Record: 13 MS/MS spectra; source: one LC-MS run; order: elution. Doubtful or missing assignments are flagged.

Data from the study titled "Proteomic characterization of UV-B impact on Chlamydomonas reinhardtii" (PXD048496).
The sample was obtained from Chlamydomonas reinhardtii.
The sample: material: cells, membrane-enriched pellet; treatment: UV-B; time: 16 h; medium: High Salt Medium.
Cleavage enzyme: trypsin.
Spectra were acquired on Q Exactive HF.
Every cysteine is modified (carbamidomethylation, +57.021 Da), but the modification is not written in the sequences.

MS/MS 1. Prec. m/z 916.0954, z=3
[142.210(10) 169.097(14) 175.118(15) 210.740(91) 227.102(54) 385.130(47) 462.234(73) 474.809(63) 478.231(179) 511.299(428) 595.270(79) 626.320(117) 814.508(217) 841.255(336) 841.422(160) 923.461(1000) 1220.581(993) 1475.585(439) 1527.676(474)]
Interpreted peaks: 175.118 (y1 +R), 511.299 (y5), 626.320 (y6 +D), 923.461 (y9 +PAE), 462.234 (y9^2+), 1220.581 (y12 +PEA), 169.097 (int PA), 227.102 (int EP), 595.270 (int PEAPAE)
Candidate: KTDEPAPEIAESEEPEAPAEDPAAPR (low)

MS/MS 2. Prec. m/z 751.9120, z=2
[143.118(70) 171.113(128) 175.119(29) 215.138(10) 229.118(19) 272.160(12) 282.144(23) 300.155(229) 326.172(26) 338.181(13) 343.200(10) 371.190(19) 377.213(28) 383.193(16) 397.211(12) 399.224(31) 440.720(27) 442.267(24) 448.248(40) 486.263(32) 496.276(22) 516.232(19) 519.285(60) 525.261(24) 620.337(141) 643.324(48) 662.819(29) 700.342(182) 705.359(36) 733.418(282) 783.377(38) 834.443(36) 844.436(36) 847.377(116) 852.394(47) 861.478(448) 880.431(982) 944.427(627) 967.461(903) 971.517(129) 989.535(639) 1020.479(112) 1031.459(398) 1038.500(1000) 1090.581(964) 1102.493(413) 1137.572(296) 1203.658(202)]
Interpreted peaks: 175.119 (y1 +R), 377.213 (y3 +TT), 448.248 (y4 +A), 519.285 (y5 +A), 620.337 (y6 +T), 733.418 (y7 +L), 861.478 (y8 +Q), 989.535 (y9 +Q), 1090.581 (y10 +T), 1203.658 (y11 +L), 171.113 (b2 +VA), 300.155 (b3 +E), 971.517 (y9-H2O), 486.263 (y9-H2O^2+), 282.144 (b3-H2O), 496.276 (b5-H2O), 143.118 (a2), 272.160 (a3)
Candidate: VAELTQQLTAATTR (high)
Theoretical neutral mass: 1501.8100 Da
Error: -0.4 ppm
Cleavages seen: 11 of 13
Protein: Uncharacterized protein (CHLRE_17g707900v5, A8IR98)
Location: 97-110
Species: Chlamydomonas reinhardtii

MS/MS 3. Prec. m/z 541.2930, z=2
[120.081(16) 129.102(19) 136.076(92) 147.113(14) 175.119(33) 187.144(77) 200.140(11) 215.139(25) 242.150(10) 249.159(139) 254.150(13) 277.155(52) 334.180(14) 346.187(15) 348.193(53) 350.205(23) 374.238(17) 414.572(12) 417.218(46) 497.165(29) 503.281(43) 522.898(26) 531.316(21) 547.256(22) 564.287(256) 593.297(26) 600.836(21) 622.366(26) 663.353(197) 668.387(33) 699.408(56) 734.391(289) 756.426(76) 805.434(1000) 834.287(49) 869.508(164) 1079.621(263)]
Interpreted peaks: 175.119 (y1 +R), 346.187 (y3 +GN), 417.218 (y4 +A), 564.287 (y5 +F), 663.353 (y6 +V), 734.391 (y7 +A), 805.434 (y8 +A), 277.155 (b2 +YL), 348.193 (b3 +A), 547.256 (y5-NH3), 249.159 (a2), 242.150 (int AAV), 120.081 (Imm-F), 136.076 (Imm-Y)
Candidate: YLAAVFAGNR (high)
Theoretical neutral mass: 1080.5716 Da
Error: -0.2 ppm
Cleavages seen: 7 of 9
Protein: NADH:ubiquinone reductase (non-electrogenic) (CHLRE_19g750547v5, A0A2K3CNE3)
Location: 539-548
Species: Chlamydomonas reinhardtii

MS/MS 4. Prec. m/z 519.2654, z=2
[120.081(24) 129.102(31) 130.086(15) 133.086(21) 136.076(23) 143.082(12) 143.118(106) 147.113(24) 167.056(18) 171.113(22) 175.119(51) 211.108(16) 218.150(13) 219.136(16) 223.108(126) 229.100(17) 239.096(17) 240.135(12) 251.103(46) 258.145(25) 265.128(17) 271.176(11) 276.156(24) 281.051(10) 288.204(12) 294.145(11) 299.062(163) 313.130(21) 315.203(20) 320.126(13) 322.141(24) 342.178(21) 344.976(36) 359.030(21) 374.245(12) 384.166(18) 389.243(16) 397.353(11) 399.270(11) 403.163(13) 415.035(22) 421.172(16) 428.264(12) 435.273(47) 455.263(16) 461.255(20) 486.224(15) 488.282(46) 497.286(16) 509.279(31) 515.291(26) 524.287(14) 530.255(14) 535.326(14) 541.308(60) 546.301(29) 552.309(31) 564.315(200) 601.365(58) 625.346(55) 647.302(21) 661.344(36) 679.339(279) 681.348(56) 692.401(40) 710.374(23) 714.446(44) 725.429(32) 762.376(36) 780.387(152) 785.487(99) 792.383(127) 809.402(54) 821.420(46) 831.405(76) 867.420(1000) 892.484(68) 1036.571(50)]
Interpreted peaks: 175.119 (y1 +R), 288.204 (y2 +L), 435.273 (y3 +F), 564.315 (y4 +E), 679.339 (y5 +D), 780.387 (y6 +T), 867.420 (y7 +S), 171.113 (b2 +GI), 258.145 (b3 +S), 271.176 (y2-NH3), 546.301 (y4-H2O), 762.376 (y6-H2O), 240.135 (b3-H2O), 143.118 (a2), 120.081 (Imm-F)
Candidate: GISTDEFLR (high)
Theoretical neutral mass: 1036.5189 Da
Error: -2.6 ppm
Cleavages seen: 7 of 8
Protein: LysM domain-containing protein (CHLRE_09g393765v5, A8J094)
Location: 115-123
Species: Chlamydomonas reinhardtii
Probable second peptide in the scan: SYALINNLK (2+), giving 147.113 (y1), 251.103 (b2), 322.141 (b3), 488.282 (y4), 601.365 (y5), 785.487 (y7)

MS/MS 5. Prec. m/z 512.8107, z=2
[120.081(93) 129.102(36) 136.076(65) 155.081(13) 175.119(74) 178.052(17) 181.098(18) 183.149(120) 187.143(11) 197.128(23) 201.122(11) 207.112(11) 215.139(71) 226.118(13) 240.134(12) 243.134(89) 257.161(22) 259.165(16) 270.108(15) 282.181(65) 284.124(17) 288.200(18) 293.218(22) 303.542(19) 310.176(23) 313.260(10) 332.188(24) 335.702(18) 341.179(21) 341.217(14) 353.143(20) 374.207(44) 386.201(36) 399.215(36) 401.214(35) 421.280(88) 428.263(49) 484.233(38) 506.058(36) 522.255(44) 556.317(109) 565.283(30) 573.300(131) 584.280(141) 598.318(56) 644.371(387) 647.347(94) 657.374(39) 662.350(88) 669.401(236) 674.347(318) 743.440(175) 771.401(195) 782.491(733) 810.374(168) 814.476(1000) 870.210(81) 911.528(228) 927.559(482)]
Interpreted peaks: 175.119 (y1 +R), 428.263 (y4 +VGP), 556.317 (y5 +Q), 669.401 (y6 +L), 782.491 (y7 +L), 911.528 (y8 +E), 243.134 (b2 +IE), 215.139 (a2), 341.217 (int LQV)
Candidate: IELLQVGPR (fairly high)
Theoretical neutral mass: 1023.6077 Da
Error: -0.8 ppm
Cleavages seen: 6 of 8
Protein: Mini-eyespot (MIN1, Q6SR86)
Location: 67-75
Species: Chlamydomonas reinhardtii

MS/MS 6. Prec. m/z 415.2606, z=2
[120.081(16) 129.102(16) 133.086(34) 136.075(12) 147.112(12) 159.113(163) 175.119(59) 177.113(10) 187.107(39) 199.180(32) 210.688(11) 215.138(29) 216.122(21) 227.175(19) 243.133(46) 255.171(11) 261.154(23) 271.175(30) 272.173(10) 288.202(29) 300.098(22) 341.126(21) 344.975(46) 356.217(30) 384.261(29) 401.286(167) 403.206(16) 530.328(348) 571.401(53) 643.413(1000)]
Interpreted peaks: 175.119 (y1 +R), 288.202 (y2 +L), 401.286 (y3 +I), 530.328 (y4 +E), 643.413 (y5 +L), 187.107 (b2 +SV), 271.175 (y2-NH3), 384.261 (y3-NH3), 159.113 (a2), 199.180 (int IL-CO), 215.138 (int LE-CO), 227.175 (int IL), 243.133 (int LE), 356.217 (int LEI)
Candidate: SVLEILR (high)
Theoretical neutral mass: 828.5069 Da
Error: -0.3 ppm
Cleavages seen: 5 of 6
Protein: Eukaryotic translation initiation factor 3 subunit A (CHLRE_13g564250v5, A0A2K3CZ51)
Location: 166-172
Species: Chlamydomonas reinhardtii

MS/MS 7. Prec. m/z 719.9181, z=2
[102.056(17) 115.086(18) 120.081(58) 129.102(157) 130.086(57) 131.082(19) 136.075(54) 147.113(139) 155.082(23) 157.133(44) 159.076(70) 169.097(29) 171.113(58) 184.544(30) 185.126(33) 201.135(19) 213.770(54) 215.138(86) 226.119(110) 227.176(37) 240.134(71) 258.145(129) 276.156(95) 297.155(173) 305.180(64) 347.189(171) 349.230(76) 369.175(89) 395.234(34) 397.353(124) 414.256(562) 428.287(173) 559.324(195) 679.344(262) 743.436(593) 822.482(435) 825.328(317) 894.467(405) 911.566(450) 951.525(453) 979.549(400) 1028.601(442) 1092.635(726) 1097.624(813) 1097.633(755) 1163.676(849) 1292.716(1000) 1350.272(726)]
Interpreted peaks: 147.113 (y1 +K), 276.156 (y2 +E), 347.189 (y3 +A), 1097.633 (y10), 227.176 (b2 +LL), 979.549 (b9), 1092.635 (b10 +I), 1163.676 (b11 +A), 1292.716 (b12 +E), 129.102 (y1-H2O), 130.086 (y1-NH3), 258.145 (y2-H2O), 102.056 (Imm-E)
Candidate: LLDPDRLVGIAEK (high)
Theoretical neutral mass: 1437.8191 Da
Error: +1.7 ppm
Cleavages seen: 6 of 12
Protein: Cytochrome c oxidase polypeptide II (cox2a, Q9AU05)
Location: 268-280
Species: Chlamydomonas reinhardtii

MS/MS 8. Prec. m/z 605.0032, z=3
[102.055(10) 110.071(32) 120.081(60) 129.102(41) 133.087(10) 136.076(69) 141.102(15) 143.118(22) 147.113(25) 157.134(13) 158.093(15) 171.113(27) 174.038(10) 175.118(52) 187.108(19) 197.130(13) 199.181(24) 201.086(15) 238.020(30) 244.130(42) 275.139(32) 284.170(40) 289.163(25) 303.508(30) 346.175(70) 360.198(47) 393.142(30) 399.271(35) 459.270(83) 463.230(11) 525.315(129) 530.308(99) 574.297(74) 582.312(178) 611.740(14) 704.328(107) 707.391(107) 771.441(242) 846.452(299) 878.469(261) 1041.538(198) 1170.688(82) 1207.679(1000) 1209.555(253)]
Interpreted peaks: 175.118 (y1 +R), 289.163 (y3 +GG), 360.198 (y4 +A), 459.270 (y5 +V), 530.308 (y6 +A), 771.441 (y9 +GAL), 171.113 (b2 +AV), 158.093 (y1-NH3), 143.118 (a2)
Candidate: AVLSSGASAAAGVGALAVAGGR (fairly high)
Theoretical neutral mass: 1811.9854 Da
Error: +1.3 ppm
Cleavages seen: 7 of 21
Protein: Aminoacyl-transfer RNA synthetases class-II family profile domain-containing protein (CHLRE_02g142352v5, A0A2K3E417)
Location: 187-208
Species: Chlamydomonas reinhardtii

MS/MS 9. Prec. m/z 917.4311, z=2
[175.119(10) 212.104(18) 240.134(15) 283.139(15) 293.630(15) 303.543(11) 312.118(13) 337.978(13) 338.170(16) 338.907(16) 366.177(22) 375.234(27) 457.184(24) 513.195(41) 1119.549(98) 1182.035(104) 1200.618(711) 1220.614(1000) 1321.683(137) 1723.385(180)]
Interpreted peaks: 175.119 (y1 +R), 375.234 (y3 +IS), 1220.614 (y10), 513.195 (b5), 212.104 (int PN), 283.139 (int PNA)
Candidate: DDPNATPIYEVEDISR (fairly high)
Theoretical neutral mass: 1832.8428 Da
Error: +2.6 ppm
Cleavages seen: 4 of 15

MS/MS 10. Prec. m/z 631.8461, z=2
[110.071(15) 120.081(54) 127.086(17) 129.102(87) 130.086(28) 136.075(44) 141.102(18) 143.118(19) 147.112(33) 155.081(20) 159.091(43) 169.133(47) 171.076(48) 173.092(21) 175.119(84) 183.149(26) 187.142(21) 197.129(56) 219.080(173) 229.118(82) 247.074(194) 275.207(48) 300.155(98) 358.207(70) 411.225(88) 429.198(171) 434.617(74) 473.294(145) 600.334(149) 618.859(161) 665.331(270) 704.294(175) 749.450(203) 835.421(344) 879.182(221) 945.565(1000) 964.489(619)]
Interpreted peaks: 147.112 (y1 +K), 275.207 (y2 +K), 749.450 (y6), 945.565 (y8 +PV), 473.294 (y8^2+), 247.074 (b2 +DM), 129.102 (y1-H2O), 130.086 (y1-NH3), 219.080 (a2), 411.225 (int PVVD), 120.081 (Imm-F)
Candidate: DMAPVVDFLKK (high)
Theoretical neutral mass: 1261.6740 Da
Error: +2.9 ppm
Cleavages seen: 5 of 10
Protein: Heat shock protein 90C (HSP90C, Q66T67)
Location: 626-636
Species: Chlamydomonas reinhardtii

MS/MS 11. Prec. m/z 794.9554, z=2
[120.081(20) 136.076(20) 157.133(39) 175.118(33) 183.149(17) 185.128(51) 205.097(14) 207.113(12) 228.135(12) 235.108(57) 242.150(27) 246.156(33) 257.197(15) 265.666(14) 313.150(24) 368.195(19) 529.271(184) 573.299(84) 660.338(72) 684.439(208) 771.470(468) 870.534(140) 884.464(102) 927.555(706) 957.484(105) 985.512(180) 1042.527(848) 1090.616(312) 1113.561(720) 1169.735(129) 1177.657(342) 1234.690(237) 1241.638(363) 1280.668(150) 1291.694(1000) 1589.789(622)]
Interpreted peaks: 175.118 (y1 +R), 684.439 (y6), 771.470 (y7 +S), 870.534 (y8 +V), 927.555 (y9 +G), 1090.616 (y10 +Y), 1177.657 (y11 +S), 1234.690 (y12 +G), 1291.694 (y13 +G), 185.128 (b2 +AI), 157.133 (a2), 228.135 (int IGG), 136.076 (Imm-Y)
Candidate: AIIGGSYGVSPTLVVR (high)
Theoretical neutral mass: 1587.8984 Da
Error: -1.4 ppm
Cleavages seen: 10 of 15
Protein: Uncharacterized protein (CHLRE_06g278264v5, A0A2K3DPD0)
Location: 277-292
Species: Chlamydomonas reinhardtii

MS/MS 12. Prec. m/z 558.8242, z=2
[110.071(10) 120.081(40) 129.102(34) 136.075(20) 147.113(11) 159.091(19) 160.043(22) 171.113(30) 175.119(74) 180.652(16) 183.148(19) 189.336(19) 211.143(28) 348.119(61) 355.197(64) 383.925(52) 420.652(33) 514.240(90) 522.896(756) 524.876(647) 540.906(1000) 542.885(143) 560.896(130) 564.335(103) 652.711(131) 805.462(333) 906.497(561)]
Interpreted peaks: 175.119 (y1 +R), 805.462 (y7), 906.497 (y8 +T), 211.143 (b2 +LP), 183.148 (a2), 120.081 (Imm-F)
Candidate: LPTELVAAFR (fairly high)
Theoretical neutral mass: 1115.6339 Da
Error: -0.0 ppm
Cleavages seen: 3 of 9
Protein: Hflx-type G domain-containing protein (CHLRE_16g665650v5, A0A2K3CTV7)
Location: 353-362
Species: Chlamydomonas reinhardtii

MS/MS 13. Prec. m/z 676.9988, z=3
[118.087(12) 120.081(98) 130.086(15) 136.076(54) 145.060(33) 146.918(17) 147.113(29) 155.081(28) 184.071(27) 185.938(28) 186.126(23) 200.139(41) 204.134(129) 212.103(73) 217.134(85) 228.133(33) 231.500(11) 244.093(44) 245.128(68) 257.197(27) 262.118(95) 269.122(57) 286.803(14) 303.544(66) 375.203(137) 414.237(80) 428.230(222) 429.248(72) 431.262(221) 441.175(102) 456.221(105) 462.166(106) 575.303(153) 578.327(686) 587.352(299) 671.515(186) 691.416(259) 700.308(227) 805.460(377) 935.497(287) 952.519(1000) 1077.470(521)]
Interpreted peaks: 147.113 (y1 +K), 204.134 (y2 +G), 431.262 (y4 +NL), 578.327 (y5 +F), 691.416 (y6 +L), 805.460 (y7 +N), 952.519 (y8 +F), 145.060 (b2 +GS), 1077.470 (b12), 130.086 (y1-NH3), 186.126 (y2-H2O), 414.237 (y4-NH3), 935.497 (y8-NH3), 184.071 (b3-H2O), 441.175 (b6-H2O), 155.081 (int PG), 200.139 (int NL-CO), 212.103 (int PGG), 217.134 (int PF-CO), 228.133 (int NL), 244.093 (int GDA), 245.128 (int PF), 262.118 (int FN), 375.203 (int FNL), 120.081 (Imm-F), 136.076 (Imm-Y)
Candidate: GSGDAAYPGGPFFNLFNLGK (fairly high)
Theoretical neutral mass: 2027.9741 Da
Error: +0.2 ppm
Cleavages seen: 8 of 19